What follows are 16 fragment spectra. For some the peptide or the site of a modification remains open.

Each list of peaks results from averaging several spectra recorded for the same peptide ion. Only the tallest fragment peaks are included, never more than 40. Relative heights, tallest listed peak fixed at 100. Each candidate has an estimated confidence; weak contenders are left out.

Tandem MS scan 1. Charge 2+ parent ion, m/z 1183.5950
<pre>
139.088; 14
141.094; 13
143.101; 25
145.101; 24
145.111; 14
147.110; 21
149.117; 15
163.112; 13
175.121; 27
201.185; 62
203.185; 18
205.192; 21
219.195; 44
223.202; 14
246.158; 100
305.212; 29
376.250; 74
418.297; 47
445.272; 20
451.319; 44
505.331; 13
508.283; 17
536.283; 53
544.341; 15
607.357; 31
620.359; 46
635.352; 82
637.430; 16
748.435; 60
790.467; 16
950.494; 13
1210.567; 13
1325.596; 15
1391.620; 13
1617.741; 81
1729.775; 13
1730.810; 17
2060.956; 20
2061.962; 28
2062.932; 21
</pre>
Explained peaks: 451.319 [y1 +K[iTRAQ8plex]]; 637.430 [y3 +SV]; 418.297 [b1 +[iTRAQ8plex]-L]; 505.331 [b2 +S]; 620.359 [b3 +D]; 790.467 [b5 +GL]; 950.494 [b6 +C[Carbamidomethyl]]; 1210.567 [b8 +ME]; 1325.596 [b9 +D]; 1729.775 [b12 +EQF]; 305.212 [whole tag]
Suggested sequence: [iTRAQ8plex]-LSDGLC[Carbamidomethyl]MEDEQFSVK[iTRAQ8plex]
Certainty: 99%

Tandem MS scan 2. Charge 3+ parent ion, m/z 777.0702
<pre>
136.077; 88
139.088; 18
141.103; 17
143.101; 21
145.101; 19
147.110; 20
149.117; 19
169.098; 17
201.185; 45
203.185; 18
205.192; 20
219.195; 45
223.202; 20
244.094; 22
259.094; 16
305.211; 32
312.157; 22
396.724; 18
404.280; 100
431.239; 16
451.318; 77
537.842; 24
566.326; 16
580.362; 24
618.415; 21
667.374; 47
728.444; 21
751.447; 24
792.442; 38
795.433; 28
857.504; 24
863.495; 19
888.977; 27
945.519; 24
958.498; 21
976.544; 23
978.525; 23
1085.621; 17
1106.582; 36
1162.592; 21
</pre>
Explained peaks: 451.318 [y1 +K[iTRAQ8plex]]; 580.362 [y2 +E]; 792.442 [y4 +PD]; 396.724 [y4++]; 795.433 [b5]; 958.498 [b6 +Y]; 1162.592 [b8 +FG]; 136.077 [immonium Y]; 305.211 [whole tag]
Suggested sequence: [iTRAQ8plex]-QGSAFYFGLFDPDEK[iTRAQ8plex]
Certainty: 90%

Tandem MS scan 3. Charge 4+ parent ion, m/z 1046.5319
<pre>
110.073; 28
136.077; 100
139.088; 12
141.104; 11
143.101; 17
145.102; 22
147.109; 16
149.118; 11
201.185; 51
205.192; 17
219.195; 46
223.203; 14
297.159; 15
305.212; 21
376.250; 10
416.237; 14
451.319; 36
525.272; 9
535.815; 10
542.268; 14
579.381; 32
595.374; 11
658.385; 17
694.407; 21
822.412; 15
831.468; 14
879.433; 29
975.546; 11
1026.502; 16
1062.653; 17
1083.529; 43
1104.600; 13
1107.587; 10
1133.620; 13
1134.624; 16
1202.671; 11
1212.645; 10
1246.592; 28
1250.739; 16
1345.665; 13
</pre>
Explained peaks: 451.319 [y1 +K[iTRAQ8plex]]; 579.381 [y3 +GA]; 694.407 [y4 +D]; 831.468 [y5 +H]; 416.237 [y5++]; 1107.587 [y7 +FE]; 1104.600 [y14++]; 1212.645 [y16++ +SE]; 822.412 [b5]; 879.433 [b6 +G]; 1026.502 [b7 +F]; 1083.529 [b8 +G]; 1246.592 [b9 +Y]; 1345.665 [b10 +V]; 1202.671 [y8-H2O]; 110.073 [immonium H]; 136.077 [immonium Y]; 305.212 [whole tag]
Suggested sequence: [iTRAQ8plex]-QTGC[Carbamidomethyl]AGFGYVLDSVSEPDK[iTRAQ8plex]DDLLFEHDGAK[iTRAQ8plex]
Certainty: 90%

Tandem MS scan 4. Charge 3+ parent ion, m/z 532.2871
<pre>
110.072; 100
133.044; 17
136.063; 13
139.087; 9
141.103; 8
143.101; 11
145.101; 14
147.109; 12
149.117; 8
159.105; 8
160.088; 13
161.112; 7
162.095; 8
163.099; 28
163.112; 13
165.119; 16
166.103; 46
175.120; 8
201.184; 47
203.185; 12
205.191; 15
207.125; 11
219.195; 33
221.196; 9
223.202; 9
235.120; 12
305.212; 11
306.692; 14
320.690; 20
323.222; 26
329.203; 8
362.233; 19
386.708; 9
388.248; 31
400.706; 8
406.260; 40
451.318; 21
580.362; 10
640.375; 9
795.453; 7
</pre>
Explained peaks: 451.318 [y1 +K[iTRAQ8plex]]; 580.362 [y2 +E]; 795.453 [y4 +NT]; 406.260 [b1 +[iTRAQ8plex]-T]; 640.375 [b3 +PH]; 320.690 [b3++]; 400.706 [b4++ +C[Carbamidomethyl]]; 110.072 [immonium H]; 133.044 [immonium C(cam)]; 305.212 [whole tag]
Suggested sequence: [iTRAQ8plex]-TPHC[Carbamidomethyl]NTEK[iTRAQ8plex]
Certainty: 99%

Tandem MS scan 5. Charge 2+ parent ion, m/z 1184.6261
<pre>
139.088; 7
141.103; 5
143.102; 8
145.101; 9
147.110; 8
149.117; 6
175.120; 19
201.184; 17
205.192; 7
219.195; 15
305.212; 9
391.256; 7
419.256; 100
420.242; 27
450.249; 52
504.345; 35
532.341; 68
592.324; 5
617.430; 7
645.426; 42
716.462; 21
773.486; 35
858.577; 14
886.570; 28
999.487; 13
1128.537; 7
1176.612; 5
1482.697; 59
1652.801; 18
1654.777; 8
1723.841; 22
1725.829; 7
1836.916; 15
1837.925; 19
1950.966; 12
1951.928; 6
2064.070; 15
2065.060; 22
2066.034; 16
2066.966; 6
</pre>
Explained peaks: 175.120 [y1 +R]; 450.249 [y3 +QF]; 999.487 [y8]; 1128.537 [y9 +E]; 1482.697 [y13]; 1652.801 [y15 +GL]; 1723.841 [y16 +A]; 1836.916 [y17 +I]; 419.256 [b1 +[iTRAQ8plex]-N]; 532.341 [b2 +I]; 645.426 [b3 +I]; 716.462 [b4 +A]; 773.486 [b5 +G]; 886.570 [b6 +L]; 391.256 [a1]; 504.345 [a2]; 617.430 [a3]; 858.577 [a6]; 305.212 [whole tag]; 1837.925 [y17 13C]
Suggested sequence: [iTRAQ8plex]-NIIAGLPGAEEGYTLDQFR
Certainty: 99%

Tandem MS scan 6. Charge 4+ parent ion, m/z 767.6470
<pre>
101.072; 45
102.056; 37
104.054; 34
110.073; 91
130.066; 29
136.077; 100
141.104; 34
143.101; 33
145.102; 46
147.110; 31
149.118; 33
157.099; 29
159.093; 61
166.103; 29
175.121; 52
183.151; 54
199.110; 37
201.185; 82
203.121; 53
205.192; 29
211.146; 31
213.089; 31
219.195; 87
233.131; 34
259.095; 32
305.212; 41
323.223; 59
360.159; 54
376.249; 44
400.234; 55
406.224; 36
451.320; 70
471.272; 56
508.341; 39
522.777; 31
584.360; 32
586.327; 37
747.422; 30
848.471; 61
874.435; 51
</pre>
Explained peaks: 451.320 [y1 +K[iTRAQ8plex]]; 508.341 [y2 +G]; 522.777 [b7-H2O++]; 102.056 [immonium E]; 110.073 [immonium H]; 136.077 [immonium Y]; 159.093 [immonium W]; 305.212 [whole tag]
Suggested sequence: [iTRAQ8plex]-SIHFDSAWVPYTN[Deamidated]FSPIYEGK[iTRAQ8plex]
Certainty: 60%

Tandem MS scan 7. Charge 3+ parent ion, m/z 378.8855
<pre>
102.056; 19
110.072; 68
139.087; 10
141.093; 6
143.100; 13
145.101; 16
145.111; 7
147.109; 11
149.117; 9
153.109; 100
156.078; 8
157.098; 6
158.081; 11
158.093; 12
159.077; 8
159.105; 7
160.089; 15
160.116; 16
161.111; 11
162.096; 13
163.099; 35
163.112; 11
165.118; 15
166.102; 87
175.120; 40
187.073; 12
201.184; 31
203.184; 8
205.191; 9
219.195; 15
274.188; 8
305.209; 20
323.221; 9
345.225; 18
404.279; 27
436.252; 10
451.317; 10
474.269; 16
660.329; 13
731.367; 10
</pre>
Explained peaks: 175.120 [y1 +R]; 274.188 [y2 +V]; 345.225 [y3 +A]; 474.269 [y4 +E]; 660.329 [y6 +GE]; 731.367 [y7 +A]; 404.279 [b1 +[iTRAQ8plex]-V]; 158.093 [y1-NH3]; 102.056 [immonium E]; 305.209 [whole tag]
Suggested sequence: [iTRAQ8plex]-VAGEEAVR
Certainty: 99%

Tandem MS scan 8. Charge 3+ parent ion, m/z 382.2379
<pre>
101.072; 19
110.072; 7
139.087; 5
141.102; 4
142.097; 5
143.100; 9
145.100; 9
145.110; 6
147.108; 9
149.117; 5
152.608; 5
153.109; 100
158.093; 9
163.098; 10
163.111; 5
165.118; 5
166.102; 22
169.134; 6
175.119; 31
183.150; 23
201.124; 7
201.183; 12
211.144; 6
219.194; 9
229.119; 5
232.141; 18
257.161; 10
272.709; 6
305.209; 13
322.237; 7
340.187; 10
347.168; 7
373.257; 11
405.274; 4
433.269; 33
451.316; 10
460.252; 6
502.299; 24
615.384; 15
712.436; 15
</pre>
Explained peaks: 175.119 [y1 +R]; 373.257 [y3 +VV]; 502.299 [y4 +E]; 615.384 [y5 +L]; 712.436 [y6 +P]; 433.269 [b1 +[iTRAQ8plex]-Q]; 158.093 [y1-NH3]; 257.161 [y2-NH3]; 405.274 [a1]; 340.187 [internal PLE]; 101.072 [immonium Q]; 305.209 [whole tag]
Suggested sequence: [iTRAQ8plex]-QPLEVVR
Certainty: 99%

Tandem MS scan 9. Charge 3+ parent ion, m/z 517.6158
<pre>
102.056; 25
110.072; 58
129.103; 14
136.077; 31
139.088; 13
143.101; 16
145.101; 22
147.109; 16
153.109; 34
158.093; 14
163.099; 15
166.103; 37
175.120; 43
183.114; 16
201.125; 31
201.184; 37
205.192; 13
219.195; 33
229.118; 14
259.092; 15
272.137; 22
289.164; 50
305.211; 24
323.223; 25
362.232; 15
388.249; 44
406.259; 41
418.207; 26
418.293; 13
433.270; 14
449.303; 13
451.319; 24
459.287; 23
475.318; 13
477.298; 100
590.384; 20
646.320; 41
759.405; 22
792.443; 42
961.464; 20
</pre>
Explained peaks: 175.120 [y1 +R]; 289.164 [y2 +N]; 418.207 [y3 +E]; 646.320 [y5 +EV]; 759.405 [y6 +L]; 961.464 [y8 +SD]; 406.259 [b1 +[iTRAQ8plex]-T]; 477.298 [b2 +A]; 590.384 [b3 +I]; 792.443 [b5 +SD]; 158.093 [y1-NH3]; 272.137 [y2-NH3]; 459.287 [b2-H2O]; 449.303 [a2]; 183.114 [internal IS-H2O]; 201.125 [internal IS]; 229.118 [internal DL]; 102.056 [immonium E]; 305.211 [whole tag]
Suggested sequence: [iTRAQ8plex]-TAISDLEVENR
Certainty: 99%

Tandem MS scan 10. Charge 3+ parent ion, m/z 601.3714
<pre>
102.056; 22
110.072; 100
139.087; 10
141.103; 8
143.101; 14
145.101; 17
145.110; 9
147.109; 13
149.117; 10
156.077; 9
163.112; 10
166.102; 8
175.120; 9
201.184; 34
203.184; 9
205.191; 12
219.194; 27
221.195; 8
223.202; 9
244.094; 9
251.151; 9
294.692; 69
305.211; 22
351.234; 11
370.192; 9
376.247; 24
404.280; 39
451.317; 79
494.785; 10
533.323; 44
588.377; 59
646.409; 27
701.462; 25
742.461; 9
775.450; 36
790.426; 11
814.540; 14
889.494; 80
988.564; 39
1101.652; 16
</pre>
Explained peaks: 451.317 [y1 +K[iTRAQ8plex]]; 588.377 [y2 +H]; 294.692 [y2++]; 701.462 [y3 +L]; 351.234 [y3++]; 814.540 [y4 +L]; 404.280 [b1 +[iTRAQ8plex]-V]; 533.323 [b2 +E]; 646.409 [b3 +L]; 775.450 [b4 +E]; 889.494 [b5 +N]; 988.564 [b6 +V]; 1101.652 [b7 +L]; 244.094 [internal EN]; 251.151 [internal LH]; 102.056 [immonium E]; 110.072 [immonium H]; 305.211 [whole tag]
Suggested sequence: [iTRAQ8plex]-VELENVLLHK[iTRAQ8plex]
Certainty: 99%

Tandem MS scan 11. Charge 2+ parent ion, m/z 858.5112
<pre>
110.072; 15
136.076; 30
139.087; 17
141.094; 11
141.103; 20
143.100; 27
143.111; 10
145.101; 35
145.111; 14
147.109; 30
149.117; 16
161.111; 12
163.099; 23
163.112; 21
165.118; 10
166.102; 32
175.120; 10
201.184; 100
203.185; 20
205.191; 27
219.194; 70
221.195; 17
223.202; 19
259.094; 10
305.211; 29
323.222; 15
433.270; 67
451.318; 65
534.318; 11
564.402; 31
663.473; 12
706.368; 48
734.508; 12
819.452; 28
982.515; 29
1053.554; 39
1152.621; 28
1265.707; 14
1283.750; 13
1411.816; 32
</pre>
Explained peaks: 451.318 [y1 +K[iTRAQ8plex]]; 564.402 [y2 +L]; 663.473 [y3 +V]; 734.508 [y4 +A]; 1283.750 [y9]; 433.270 [b1 +[iTRAQ8plex]-Q]; 534.318 [b2 +T]; 706.368 [b4 +GD]; 819.452 [b5 +L]; 982.515 [b6 +Y]; 1053.554 [b7 +A]; 1152.621 [b8 +V]; 1265.707 [b9 +L]; 136.076 [immonium Y]; 305.211 [whole tag]
Suggested sequence: [iTRAQ8plex]-QTGDLYAVLK[iTRAQ8plex]
Certainty: 99%

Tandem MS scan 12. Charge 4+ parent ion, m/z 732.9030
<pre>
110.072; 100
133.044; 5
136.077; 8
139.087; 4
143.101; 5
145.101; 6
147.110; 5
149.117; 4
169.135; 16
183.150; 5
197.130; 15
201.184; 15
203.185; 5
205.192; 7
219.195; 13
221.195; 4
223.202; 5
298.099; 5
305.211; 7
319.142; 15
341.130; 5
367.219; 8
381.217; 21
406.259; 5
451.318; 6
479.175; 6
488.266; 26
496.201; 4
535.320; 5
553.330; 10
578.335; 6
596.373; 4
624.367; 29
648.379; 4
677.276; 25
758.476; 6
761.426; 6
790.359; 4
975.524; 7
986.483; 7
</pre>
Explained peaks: 319.142 [y2 +HY]; 479.175 [y3 +C[Carbamidomethyl]]; 677.276 [y5 +PT]; 790.359 [y6 +I]; 986.483 [y8 +PV]; 406.259 [b1 +[iTRAQ8plex]-T]; 553.330 [b2 +F]; 624.367 [b3 +A]; 761.426 [b4 +H]; 381.217 [b4++]; 975.524 [b6 +VD]; 488.266 [b6++]; 535.320 [b9+++ +PVK[iTRAQ8plex]]; 578.335 [b10+++ +E]; 648.379 [b12+++ +PI]; 596.373 [a3]; 169.135 [internal PV-CO]; 197.130 [internal PV]; 298.099 [internal C[Carbamidomethyl]H]; 496.201 [internal PTC[Carbamidomethyl]H]; 758.476 [internal PVK[iTRAQ8plex]E]; 110.072 [immonium H]; 133.044 [immonium C(cam)]; 136.077 [immonium Y]; 305.211 [whole tag]
Suggested sequence: [iTRAQ8plex]-TFAHVDPVK[iTRAQ8plex]EPIPVIPTC[Carbamidomethyl]HY
Certainty: 99%

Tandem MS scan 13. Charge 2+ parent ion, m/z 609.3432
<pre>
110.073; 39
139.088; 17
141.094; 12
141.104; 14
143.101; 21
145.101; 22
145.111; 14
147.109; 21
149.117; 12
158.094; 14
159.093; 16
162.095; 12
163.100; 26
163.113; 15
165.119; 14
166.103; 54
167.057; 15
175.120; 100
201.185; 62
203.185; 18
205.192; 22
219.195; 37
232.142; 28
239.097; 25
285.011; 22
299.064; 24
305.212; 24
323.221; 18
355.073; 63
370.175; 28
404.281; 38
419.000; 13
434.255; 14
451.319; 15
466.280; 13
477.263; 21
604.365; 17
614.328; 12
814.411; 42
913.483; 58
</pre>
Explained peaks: 175.120 [y1 +R]; 614.328 [y5]; 814.411 [y7 +AE]; 404.281 [b1 +[iTRAQ8plex]-V]; 604.365 [b3 +AE]; 158.094 [y1-NH3]; 370.175 [y3-NH3]; 305.212 [whole tag]
Suggested sequence: [iTRAQ8plex]-VAELNPDR
Certainty: 90%

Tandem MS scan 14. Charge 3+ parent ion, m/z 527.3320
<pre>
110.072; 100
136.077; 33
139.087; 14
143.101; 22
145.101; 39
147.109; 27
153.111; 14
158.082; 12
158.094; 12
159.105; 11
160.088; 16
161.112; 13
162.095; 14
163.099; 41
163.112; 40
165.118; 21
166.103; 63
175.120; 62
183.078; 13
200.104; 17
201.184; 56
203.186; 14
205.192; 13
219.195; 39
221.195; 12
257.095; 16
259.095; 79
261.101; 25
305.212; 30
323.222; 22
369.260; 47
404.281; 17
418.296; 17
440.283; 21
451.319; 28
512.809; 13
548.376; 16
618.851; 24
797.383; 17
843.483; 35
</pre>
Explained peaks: 175.120 [y1 +R]; 843.483 [y7]; 369.260 [b1++ +[iTRAQ8plex]-K[iTRAQ8plex]]; 158.094 [y1-NH3]; 305.212 [whole tag]
Suggested sequence: [iTRAQ8plex]-K[iTRAQ8plex]PMVLLDR
Certainty: 90%

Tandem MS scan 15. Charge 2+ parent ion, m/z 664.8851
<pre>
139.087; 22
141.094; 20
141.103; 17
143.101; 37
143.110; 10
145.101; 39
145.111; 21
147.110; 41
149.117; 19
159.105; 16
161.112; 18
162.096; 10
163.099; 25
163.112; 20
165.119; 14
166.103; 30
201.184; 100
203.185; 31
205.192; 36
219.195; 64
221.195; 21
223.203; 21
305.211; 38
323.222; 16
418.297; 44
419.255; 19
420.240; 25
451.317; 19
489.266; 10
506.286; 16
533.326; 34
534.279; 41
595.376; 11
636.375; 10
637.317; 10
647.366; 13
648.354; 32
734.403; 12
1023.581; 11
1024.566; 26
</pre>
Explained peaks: 451.317 [y1 +K[iTRAQ8plex]]; 595.376 [y3 +SG]; 419.255 [b1 +[iTRAQ8plex]-N]; 506.286 [b2 +S]; 734.403 [b4 +LD]; 489.266 [b2-NH3]; 305.211 [whole tag]
Suggested sequence: [iTRAQ8plex]-NSLDSGK[iTRAQ8plex]
Certainty: 90%

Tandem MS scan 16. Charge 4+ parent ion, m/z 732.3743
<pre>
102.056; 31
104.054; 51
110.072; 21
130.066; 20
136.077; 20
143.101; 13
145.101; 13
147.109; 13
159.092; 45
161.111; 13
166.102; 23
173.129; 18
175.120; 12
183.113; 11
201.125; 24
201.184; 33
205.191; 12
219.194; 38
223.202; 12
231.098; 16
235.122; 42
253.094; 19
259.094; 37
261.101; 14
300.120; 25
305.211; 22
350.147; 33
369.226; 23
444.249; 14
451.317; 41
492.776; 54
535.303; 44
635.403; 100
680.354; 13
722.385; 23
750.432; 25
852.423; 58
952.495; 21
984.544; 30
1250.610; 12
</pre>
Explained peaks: 451.317 [y1 +K[iTRAQ8plex]]; 635.403 [y3 +PS]; 750.432 [y4 +D]; 444.249 [y5++ +H]; 984.544 [y6 +P]; 492.776 [y6++]; 535.303 [b2 +[iTRAQ8plex]-TE]; 852.423 [b4 +WM]; 1250.610 [b8-H2O]; 173.129 [internal VT-CO]; 183.113 [internal VT-H2O]; 201.125 [internal VT]; 231.098 [internal TE]; 235.122 [internal PH]; 253.094 [internal HD]; 300.120 [internal DPS]; 350.147 [internal DPH]; 102.056 [immonium E]; 104.054 [immonium M]; 110.072 [immonium H]; 159.092 [immonium W]; 305.211 [whole tag]
Suggested sequence: [iTRAQ8plex]-TEWMVTESLADFLDPHDPSK[iTRAQ8plex]
Certainty: 90%

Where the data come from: organism=Escherichia coli. Fragmentation was done with HCD.